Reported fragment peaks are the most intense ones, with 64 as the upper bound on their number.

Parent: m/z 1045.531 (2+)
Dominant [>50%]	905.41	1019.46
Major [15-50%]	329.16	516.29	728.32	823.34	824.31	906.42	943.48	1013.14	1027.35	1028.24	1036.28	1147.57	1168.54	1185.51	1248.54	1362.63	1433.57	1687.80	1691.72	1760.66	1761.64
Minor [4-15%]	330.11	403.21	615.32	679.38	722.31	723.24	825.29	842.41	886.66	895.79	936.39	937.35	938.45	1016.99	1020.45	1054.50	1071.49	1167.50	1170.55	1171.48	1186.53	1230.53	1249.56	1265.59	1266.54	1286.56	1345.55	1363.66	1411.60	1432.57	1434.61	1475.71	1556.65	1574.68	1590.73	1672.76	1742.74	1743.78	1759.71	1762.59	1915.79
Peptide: ADIVTDLNTQNPEYLDIR, probability 90%
PTMs: none; Calculated mass: 2089.0328 Da; Intensity explained: 64%; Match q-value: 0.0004; Measured neutral mass: 2089.047 Da; Order not shown by the fragments: A1-V4, P12-E13, D16-I17
Explained peaks: 403.21 y3, 516.29 y4, 679.38 y5, 905.41 y7, 1019.46 y8, 1147.57 y9, 1248.54 y10, 1362.63 y11, 1475.71 y12, 1590.73 y13, 1691.72 y14, 615.32 b6, 728.32 b7, 842.41 b8, 943.48 b9, 1071.49 b10, 1185.51 b11, 1411.60 b13, 1574.68 b14, 1687.80 b15, 1915.79 b17, 1230.53 y10-H2O, 1345.55 y11-NH3, 824.31 b8-H2O, 1054.50 b10-NH3, 1167.50 b11-H2O, 1168.54 b11-NH3, 1265.59 b12-NH3, 1556.65 b14-H2O, 1036.28 prec-H2O²⁺, 906.42 y7+i, 1020.45 y8+i, 1186.53 b11+i, 1249.56 y10+i, 1363.66 y11+i

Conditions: Sample details: run type: standard; material: synthetic tryptic peptide pool. Instrument: Orbitrap Fusion ETD; fragmentation: CID. Low-resolution MS/MS; allow 0.5 m/z on fragment masses. The sample consists of synthetic peptides.